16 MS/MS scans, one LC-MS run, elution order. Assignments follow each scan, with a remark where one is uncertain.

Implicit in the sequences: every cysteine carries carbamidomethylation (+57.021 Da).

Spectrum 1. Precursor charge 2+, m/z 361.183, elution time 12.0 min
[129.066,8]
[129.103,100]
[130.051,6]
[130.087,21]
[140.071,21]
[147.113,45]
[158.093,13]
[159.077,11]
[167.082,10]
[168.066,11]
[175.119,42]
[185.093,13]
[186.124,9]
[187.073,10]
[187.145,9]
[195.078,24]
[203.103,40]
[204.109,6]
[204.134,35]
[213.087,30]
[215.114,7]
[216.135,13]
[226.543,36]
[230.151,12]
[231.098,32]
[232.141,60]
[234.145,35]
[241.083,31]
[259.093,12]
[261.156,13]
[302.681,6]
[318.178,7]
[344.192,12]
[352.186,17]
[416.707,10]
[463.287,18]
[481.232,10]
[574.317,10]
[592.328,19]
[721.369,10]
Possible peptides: unassigned

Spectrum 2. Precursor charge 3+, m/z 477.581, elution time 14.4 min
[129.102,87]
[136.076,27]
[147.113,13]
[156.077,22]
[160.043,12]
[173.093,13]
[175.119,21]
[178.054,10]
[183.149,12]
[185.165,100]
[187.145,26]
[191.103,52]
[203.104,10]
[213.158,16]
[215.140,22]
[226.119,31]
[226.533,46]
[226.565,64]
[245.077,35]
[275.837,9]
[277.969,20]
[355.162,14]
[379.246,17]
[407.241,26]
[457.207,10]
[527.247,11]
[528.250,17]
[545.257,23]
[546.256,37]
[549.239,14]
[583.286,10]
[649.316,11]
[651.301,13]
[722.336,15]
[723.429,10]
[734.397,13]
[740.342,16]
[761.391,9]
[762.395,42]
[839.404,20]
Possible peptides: not identified

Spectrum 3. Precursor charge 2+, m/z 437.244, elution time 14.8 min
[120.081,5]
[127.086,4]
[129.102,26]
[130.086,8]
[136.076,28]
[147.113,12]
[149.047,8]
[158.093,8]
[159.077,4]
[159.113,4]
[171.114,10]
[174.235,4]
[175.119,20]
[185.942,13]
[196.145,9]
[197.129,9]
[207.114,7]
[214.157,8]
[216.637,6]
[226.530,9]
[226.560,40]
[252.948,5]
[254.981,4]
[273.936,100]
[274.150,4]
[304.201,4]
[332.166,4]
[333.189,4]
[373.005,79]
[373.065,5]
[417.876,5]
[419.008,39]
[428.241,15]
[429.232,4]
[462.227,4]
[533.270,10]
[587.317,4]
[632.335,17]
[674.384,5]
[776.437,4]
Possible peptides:
- QIVAESAR: high, 90%
From protein: RNB domain-containing protein (FOMPIDRAFT_1131121, S8F2V0)
Residues whose order the peaks leave open: Q1-I2, S6-A7
Fragment assignments:
| m/z | ion |
|---|---|
| 175.119 | y1 |
| 632.335 | y6 |
| 428.241 | precursor-18^2 |
| 533.270 | y5 |
| 158.093 | y1-17 |
| 214.157 | a2 |
| 462.227 | y4 |
| 333.189 | y3 |

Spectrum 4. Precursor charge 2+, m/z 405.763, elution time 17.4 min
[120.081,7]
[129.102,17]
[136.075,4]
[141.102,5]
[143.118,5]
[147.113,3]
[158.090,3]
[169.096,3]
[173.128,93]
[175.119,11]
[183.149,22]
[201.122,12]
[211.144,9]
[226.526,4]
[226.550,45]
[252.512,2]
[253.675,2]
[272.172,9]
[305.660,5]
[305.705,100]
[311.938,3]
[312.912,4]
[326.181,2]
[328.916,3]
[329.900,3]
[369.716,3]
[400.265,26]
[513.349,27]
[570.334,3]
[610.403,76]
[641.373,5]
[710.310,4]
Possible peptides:
- SLPIKPR: high, 85%
Residues whose order the peaks leave open: S1-L2
Fragment assignments:
| m/z | ion |
|---|---|
| 305.705 | y5^2 |
| 173.128 | a2 |
| 610.403 | y5 |
| 513.349 | y4 |
| 400.265 | y3 |
| 183.149 | int. LP-28 |
| 201.122 | b2 |
| 175.119 | y1 |
| 211.144 | int. LP |
| 272.172 | y2 |
| 158.090 | y1-17 |

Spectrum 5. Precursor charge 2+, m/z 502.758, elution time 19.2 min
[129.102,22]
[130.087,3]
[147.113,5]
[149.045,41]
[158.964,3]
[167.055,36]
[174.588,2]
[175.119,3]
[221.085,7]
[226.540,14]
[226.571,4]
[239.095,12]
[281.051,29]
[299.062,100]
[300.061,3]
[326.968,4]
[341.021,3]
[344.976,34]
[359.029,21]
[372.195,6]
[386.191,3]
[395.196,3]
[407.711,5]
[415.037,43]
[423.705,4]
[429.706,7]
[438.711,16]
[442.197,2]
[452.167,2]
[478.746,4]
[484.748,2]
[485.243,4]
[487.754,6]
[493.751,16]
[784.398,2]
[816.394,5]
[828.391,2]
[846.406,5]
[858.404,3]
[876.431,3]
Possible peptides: no peptide assigned

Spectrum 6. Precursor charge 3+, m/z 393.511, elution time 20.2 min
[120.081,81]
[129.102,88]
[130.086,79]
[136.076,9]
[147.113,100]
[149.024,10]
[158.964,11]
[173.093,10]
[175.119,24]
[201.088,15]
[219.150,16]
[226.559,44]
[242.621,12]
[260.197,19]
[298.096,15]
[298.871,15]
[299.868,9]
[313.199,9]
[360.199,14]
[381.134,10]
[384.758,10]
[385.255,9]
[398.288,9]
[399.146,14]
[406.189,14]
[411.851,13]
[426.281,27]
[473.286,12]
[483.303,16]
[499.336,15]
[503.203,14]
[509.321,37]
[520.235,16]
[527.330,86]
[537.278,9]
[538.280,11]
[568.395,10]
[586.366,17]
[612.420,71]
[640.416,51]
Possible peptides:
- CHTIFNCAR: high, 85%
Residues whose order the peaks leave open: C1-H2, I4-F5, C7-A8
Fragment assignments:
| m/z | ion |
|---|---|
| 120.081 | immonium F |
| 175.119 | y1 |
| 520.235 | y4 |
| 298.096 | b2 |
| 503.203 | y4-17 |
| 399.146 | b3 |
| 406.189 | y3 |
| 381.134 | b3-18 |

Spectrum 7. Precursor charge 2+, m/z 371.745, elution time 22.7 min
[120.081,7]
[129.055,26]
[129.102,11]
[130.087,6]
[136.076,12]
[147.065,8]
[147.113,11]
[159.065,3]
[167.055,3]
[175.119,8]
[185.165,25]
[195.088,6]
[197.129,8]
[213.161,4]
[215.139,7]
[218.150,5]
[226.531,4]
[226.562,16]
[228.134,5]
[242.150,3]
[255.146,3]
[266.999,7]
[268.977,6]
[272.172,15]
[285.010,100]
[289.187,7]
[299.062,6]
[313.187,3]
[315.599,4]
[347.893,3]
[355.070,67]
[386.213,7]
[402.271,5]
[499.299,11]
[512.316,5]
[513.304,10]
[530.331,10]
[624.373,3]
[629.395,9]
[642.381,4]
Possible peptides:
- LVQLAAK: high, 95%
From protein: Oligosaccharyl transferase subunit OST3/OST6 family (FOMPIDRAFT_1154953, S8EPV9)
Residues whose order the peaks leave open: none
Fragment assignments:
| m/z | ion |
|---|---|
| 185.165 | a2 |
| 129.102 | y1-18 |
| 147.113 | y1 |
| 513.304 | y5-17 |
| 530.331 | y5 |
| 629.395 | y6 |
| 289.187 | y3 |
| 130.087 | y1-17 |
| 402.271 | y4 |
| 218.150 | y2 |
| 213.161 | b2 |
| 313.187 | int. QLA |

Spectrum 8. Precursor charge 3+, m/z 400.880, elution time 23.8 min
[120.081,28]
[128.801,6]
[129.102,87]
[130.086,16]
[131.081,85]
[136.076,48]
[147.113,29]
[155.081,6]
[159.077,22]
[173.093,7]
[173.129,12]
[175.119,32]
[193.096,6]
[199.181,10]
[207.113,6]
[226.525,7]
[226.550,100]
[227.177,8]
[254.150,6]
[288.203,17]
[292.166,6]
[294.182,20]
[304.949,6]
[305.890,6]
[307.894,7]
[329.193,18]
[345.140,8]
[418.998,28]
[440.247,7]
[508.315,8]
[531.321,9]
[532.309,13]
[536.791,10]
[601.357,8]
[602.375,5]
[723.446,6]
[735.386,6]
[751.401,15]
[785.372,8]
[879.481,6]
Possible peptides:
- SAYKQDTIFK: high, 95%
From protein: NADPH--cytochrome P450 reductase (FOMPIDRAFT_159000, S8EQ94)
Residues whose order the peaks leave open: S1-A2, Q5-D6, T7-I8
Fragment assignments:
| m/z | ion |
|---|---|
| 129.102 | y1-18 |
| 131.081 | a2 |
| 136.076 | immonium Y |
| 147.113 | y1 |
| 120.081 | immonium F |
| 159.077 | b2 |
| 294.182 | y2 |
| 130.086 | y1-17 |
| 751.401 | y6 |
| 508.315 | y4 |
| 345.140 | int. QDT |
| 440.247 | y7^2 |

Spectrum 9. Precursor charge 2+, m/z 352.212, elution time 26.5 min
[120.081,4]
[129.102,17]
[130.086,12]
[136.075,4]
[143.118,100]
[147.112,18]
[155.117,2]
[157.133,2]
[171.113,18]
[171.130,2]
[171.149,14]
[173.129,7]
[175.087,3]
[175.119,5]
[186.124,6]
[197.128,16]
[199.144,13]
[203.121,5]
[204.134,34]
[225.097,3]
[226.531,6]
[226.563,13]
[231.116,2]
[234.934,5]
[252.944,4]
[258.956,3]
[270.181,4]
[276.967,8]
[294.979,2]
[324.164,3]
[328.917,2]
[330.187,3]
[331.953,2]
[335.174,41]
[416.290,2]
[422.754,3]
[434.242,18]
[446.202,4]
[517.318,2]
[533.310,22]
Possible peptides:
- GIVVMGK: moderate, 80%
Fragment assignments:
| m/z | ion |
|---|---|
| 143.118 | a2 |
| 335.174 | y3 |
| 204.134 | y2 |
| 533.310 | y5 |
| 147.112 | y1 |
| 171.113 | b2 |
| 434.242 | y4 |
| 129.102 | y1-18 |
| 171.149 | int. VV-28 |
| 199.144 | int. VV |
| 130.086 | y1-17 |
| 186.124 | y2-18 |
| 203.121 | int. VM-28 |
| 270.181 | b3 |
| 330.187 | int. VVM |
| 231.116 | int. VM |

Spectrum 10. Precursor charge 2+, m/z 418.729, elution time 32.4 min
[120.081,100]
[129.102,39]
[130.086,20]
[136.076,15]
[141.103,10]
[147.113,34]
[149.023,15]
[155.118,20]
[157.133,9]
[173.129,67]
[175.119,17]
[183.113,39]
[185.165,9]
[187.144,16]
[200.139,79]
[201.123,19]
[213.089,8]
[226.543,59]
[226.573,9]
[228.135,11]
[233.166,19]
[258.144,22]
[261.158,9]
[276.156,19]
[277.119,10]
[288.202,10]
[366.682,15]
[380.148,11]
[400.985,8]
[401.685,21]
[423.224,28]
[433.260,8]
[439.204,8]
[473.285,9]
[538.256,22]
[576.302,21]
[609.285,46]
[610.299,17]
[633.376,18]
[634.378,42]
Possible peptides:
- FLSDLNK: very low, 20%
- FLTQAEK: very low, 5%
Fragment assignments under the best match:
| m/z | ion |
|---|---|
| 120.081 | immonium F |
| 129.102 | y1-18 |
| 147.113 | y1 |
| 576.302 | b5 |
| 130.086 | y1-17 |
| 233.166 | a2 |
| 261.158 | b2 |

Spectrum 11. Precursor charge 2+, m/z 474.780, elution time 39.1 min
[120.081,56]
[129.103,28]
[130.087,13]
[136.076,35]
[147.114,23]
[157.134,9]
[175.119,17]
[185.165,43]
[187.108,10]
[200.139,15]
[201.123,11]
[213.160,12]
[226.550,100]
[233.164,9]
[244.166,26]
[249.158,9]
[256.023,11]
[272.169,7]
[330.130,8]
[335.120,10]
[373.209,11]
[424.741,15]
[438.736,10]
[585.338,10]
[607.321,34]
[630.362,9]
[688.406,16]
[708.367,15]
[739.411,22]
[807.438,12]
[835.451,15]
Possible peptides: no reliable match

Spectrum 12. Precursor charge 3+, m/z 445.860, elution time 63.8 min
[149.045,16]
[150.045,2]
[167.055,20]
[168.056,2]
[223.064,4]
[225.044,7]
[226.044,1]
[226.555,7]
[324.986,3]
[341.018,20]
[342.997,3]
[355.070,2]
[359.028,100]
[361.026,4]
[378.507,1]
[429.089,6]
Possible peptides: not identified

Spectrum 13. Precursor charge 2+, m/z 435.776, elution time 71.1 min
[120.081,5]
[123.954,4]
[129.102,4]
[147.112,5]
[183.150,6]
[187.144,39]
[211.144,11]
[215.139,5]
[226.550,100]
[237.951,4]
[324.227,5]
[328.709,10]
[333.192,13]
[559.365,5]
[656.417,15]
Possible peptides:
- TLPLLWK: low, 55%
- TLPILWK: very low, 20%
Fragment assignments under the best match:
| m/z | ion |
|---|---|
| 187.144 | a2 |
| 656.417 | y5 |
| 333.192 | y2 |
| 328.709 | y5^2 |
| 215.139 | b2 |
| 324.227 | int. LPL |
| 147.112 | y1 |
| 559.365 | y4 |
| 129.102 | y1-18 |

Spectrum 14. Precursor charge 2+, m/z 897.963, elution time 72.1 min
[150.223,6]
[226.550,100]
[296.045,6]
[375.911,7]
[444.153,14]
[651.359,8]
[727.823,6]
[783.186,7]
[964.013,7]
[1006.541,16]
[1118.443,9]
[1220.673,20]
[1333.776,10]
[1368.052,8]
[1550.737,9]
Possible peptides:
- VASRGGVHELQGGSVDAR: low, 55%
Fragment assignments:
| m/z | ion |
|---|---|
| 1006.541 | b10 |

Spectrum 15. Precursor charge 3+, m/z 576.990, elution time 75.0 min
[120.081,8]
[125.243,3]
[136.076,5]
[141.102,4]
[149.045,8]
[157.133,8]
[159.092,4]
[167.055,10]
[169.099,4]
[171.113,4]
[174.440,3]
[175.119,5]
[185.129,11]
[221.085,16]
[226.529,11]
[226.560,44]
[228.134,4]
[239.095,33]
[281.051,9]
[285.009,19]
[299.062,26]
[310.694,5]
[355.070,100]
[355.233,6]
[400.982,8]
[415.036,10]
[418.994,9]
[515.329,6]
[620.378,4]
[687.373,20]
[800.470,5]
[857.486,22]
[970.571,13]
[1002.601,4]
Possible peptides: unknown

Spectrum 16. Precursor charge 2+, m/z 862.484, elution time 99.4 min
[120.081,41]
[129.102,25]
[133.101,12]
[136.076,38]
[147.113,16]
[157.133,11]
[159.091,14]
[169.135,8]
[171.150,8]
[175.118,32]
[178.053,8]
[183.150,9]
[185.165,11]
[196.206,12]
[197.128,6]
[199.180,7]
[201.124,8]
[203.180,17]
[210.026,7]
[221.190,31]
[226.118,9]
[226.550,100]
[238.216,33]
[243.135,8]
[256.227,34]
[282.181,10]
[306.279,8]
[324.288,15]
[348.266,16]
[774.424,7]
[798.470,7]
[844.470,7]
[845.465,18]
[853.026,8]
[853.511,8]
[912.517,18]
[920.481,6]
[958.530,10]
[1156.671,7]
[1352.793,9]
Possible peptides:
- (+42.01)-SEIPALLLASLNPSTR: very low, 35%
- VPSQSIPGLAEAKDRR: very low, 20%
Fragment assignments under the best match:
| m/z | ion |
|---|---|
| 175.118 | y1 |
| 958.530 | y9 |
| 1352.793 | y13 |
| 774.424 | y7 |

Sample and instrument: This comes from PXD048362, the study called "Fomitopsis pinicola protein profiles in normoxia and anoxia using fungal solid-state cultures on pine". The sample is from Fomitopsis pinicola. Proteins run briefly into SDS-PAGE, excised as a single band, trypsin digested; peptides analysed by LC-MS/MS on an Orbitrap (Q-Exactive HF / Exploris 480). Digestion was done with trypsin. Instrument used: Orbitrap Exploris 480.